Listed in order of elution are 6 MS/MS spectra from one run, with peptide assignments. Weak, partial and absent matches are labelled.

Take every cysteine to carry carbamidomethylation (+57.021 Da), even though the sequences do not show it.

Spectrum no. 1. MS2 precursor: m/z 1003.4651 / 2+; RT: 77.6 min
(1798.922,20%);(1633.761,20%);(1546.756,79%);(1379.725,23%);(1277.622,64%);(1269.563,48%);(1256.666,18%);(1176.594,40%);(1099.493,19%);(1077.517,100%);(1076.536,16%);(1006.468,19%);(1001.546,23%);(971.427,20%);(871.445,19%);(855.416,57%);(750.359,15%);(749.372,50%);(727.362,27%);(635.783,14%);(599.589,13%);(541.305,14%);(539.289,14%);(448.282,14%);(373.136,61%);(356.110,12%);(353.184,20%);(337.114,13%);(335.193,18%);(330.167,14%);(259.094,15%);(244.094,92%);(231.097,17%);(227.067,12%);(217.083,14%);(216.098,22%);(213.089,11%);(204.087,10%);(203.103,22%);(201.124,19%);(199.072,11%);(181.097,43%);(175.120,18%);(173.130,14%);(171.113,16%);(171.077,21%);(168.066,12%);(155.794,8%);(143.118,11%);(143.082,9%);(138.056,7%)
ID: NEESPTATVAEQGEDITSK
Estimated probability: 0.99
Measured neutral mass: 2004.916 Da
What each peak is:
- 143.118: int. VA-CO
- 171.113: int. VA
- 173.130: int. TV-CO
- 199.072: int. ES-H2O
- 201.124: int. TV
- 216.098: a2
- 217.083: int. ES
- 227.067: b2-NH3
- 231.097: int. EE-CO
- 244.094: b2
- 259.094: int. EE
- 330.167: int. DIT
- 335.193: y3
- 356.110: b3-NH3
- 373.136: b3
- 448.282: y4
- 749.372: y7
- 1006.468: y9
- 1077.517: y10
- 1176.594: y11
- 1277.622: y12
- 1546.756: y15
- 1633.761: y16

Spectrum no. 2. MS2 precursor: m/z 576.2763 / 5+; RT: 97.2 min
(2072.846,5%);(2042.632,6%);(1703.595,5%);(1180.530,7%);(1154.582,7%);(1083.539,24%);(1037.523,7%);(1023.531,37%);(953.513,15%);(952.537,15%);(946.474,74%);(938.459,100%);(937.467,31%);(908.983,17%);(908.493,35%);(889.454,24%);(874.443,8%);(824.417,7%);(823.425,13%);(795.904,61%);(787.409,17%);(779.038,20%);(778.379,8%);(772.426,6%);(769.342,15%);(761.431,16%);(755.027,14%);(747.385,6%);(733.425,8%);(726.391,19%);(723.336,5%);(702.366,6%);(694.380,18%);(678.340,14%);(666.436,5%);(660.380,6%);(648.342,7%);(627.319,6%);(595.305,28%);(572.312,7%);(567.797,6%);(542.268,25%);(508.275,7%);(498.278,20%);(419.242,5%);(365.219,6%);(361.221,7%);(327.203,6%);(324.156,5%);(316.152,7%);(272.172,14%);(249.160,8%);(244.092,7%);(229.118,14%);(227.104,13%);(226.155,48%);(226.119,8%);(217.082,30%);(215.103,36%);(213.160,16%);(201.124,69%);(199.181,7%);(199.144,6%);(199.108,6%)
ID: DVTDIADDGCPKPPEIAHGYVEHSVR
Estimated probability: 0.99
Measured neutral mass: 2876.345 Da
What each peak is:
- 215.103: b2
- 316.152: b3
- 324.156: int. PPE
- 361.221: y3
- 498.278: y4
- 508.275: int. PPEIA
- 542.268: y9 2+
- 627.319: y5
- 678.340: y18 3+
- 726.391: y6
- 747.385: y13 2+
- 755.027: y20 3+
- 795.904: y14 2+
- 889.454: y7
- 908.493: y16 2+
- 946.474: y8
- 1083.539: y9
- 1154.582: y10

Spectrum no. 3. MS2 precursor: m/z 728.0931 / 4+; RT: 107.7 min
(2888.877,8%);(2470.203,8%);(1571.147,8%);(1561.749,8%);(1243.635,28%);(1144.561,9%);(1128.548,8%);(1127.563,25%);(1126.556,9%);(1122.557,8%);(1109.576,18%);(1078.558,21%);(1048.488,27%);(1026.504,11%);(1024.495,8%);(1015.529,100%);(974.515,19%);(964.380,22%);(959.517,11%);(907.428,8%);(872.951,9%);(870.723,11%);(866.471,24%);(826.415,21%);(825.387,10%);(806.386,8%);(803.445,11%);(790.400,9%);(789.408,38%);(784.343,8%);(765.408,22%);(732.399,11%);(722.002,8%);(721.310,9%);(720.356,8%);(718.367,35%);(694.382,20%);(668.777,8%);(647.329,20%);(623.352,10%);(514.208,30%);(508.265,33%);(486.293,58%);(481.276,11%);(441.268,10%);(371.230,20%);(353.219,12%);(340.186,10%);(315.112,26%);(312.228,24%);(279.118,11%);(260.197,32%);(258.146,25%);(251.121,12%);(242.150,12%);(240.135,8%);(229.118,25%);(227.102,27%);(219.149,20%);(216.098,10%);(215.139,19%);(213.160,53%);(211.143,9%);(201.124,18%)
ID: SVLPGCAQPWNHGETFTCTAAHPELK at M+1
Estimated probability: 0.85
Measured neutral mass: 2908.343 Da (M+1 peak)
What each peak is:
- 260.197: y2
- 371.230: y3-H2O
- 486.293: y4
- 623.352: y5
- 694.382: y6
- 866.471: y8
- 1026.504: y9
- 1048.488: y18 2+
- 1127.563: y10
- 1561.749: y14

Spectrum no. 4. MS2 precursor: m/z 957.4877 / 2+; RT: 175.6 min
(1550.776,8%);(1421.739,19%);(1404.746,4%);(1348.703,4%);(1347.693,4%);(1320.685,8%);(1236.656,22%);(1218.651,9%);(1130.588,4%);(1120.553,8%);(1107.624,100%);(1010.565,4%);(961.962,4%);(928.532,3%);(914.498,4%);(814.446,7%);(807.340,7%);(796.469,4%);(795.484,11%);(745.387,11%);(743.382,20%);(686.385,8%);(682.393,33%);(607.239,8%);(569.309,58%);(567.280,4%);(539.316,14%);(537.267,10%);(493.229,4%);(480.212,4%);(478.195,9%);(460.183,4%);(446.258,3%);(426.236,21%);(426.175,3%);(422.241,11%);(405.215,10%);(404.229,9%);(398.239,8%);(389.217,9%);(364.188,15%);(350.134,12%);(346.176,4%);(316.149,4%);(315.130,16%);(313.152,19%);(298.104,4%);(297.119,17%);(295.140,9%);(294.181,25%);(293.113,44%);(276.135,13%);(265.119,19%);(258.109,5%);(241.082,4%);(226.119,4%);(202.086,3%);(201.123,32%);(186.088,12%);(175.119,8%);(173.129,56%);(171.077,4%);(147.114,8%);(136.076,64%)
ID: SIYEGQEPSQIIFQFK
Estimated probability: 0.99
Measured neutral mass: 1912.961 Da
What each peak is:
- 136.076: Y immonium
- 147.114: y1
- 173.129: a2
- 186.088: int. GQ
- 201.123: b2
- 258.109: int. QE
- 265.119: int. YE-CO
- 276.135: int. FQ
- 293.113: int. YE
- 294.181: y2
- 295.140: int. PSQ-H2O
- 297.119: int. EGQ-H2O
- 313.152: int. PSQ
- 315.130: int. EGQ
- 346.176: b3-H2O
- 350.134: int. YEG
- 364.188: b3
- 389.217: int. IFQ
- 404.229: y3-H2O
- 405.215: y3-NH3
- 422.241: y3
- 426.236: int. PSQI
- 478.195: int. YEGQ
- 493.229: b4
- 539.316: int. PSQII
- 569.309: y4
- 682.393: y5
- 686.385: int. PSQIIF
- 795.484: y6
- 807.340: b7
- 1010.565: y8
- 1107.624: y9
- 1218.651: y10-H2O
- 1236.656: y10
- 1347.693: y11-NH3
- 1348.703: y11-NH3 isotope
- 1421.739: y12
- 1550.776: y13

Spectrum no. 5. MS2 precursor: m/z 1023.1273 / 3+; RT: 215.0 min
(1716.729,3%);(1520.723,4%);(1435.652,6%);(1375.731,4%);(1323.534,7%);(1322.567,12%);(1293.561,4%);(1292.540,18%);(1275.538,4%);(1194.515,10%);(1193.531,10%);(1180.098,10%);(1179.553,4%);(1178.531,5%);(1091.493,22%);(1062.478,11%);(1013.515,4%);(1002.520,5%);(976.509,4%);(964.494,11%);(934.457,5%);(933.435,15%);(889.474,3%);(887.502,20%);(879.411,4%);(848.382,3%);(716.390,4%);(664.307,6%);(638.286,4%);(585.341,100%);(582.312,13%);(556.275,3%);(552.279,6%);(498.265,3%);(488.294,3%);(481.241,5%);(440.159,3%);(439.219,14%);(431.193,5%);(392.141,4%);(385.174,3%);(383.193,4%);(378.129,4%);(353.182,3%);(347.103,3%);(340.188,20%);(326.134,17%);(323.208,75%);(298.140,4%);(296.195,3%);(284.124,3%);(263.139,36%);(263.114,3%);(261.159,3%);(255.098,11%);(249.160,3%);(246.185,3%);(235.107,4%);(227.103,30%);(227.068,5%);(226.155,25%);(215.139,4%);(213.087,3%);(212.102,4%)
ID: N(+0.98)SPDTNKYEGWPELLEMEGCMPPKPF
Estimated probability: 0.40
Other possibilities: NSPDTN(+0.98)KYEGWPELLEMEGCMPPKPF, 0.30; NSPDTNKYEGWPELLEMEGCMPPKPF at M+1, 0.20
Measured neutral mass: 3066.360 Da
What each peak is (top candidate):
- 263.139: y2
- 323.208: int. PPK
- 340.188: int. PEL
- 347.103: int. EGC
- 488.294: y4
- 556.275: int. PDTNK
- 585.341: y5
- 716.390: y6
- 879.411: y15-NH3 2+
- 933.435: y8
- 1062.478: y9
- 1193.531: y10
- 1275.538: b11-H2O
- 1293.561: b11
- 1322.567: y11
- 1435.652: y12

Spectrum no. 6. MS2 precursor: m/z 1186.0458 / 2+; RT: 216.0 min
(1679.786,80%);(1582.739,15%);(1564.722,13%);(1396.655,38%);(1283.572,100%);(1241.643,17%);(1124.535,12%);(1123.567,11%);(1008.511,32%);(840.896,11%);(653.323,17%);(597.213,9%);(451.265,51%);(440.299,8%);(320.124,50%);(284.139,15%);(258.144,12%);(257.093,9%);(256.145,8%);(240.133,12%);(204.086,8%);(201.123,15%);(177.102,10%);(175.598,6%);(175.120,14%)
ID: GFDISGNPWICDQNLSDLYR at M+1
Estimated probability: 0.90
Measured neutral mass: 2370.077 Da (M+1 peak)
What each peak is:
- 175.120: y1
- 177.102: a2
- 201.123: int. IS
- 240.133: int. ISG-H2O
- 256.145: int. PW-CO
- 258.144: int. ISG
- 284.139: int. PW
- 320.124: b3
- 451.265: y3
- 653.323: y5
- 1008.511: y8
- 1283.572: y10
- 1396.655: y11
- 1564.722: y12-H2O
- 1582.739: y12
- 1679.786: y13

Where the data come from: Derived from Homo sapiens. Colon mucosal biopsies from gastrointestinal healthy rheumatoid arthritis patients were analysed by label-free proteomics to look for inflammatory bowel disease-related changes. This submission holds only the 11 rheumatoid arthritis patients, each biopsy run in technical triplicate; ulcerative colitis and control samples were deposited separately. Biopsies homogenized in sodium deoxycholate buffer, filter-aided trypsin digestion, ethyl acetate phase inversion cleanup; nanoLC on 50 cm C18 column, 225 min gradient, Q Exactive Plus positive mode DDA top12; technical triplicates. Fragmentation: HCD.